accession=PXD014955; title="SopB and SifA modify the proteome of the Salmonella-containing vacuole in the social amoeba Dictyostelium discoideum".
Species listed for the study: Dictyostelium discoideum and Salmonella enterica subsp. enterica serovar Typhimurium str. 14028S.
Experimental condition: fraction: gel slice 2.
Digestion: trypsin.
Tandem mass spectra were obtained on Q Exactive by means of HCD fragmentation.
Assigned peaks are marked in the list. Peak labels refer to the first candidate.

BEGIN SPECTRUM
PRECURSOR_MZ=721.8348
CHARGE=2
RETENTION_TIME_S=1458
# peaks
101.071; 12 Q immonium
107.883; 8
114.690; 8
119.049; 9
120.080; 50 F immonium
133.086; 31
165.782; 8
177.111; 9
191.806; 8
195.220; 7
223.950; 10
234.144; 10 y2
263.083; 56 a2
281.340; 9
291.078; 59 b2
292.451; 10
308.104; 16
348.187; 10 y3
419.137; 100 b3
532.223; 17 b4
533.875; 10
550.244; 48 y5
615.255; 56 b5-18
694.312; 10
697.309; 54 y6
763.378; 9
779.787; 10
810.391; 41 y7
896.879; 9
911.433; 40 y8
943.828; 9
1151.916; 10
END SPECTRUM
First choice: C(pyrocam)FQLTLFSDNSK
Match confidence: medium, 75%
Runners-up: something else, very low, 25%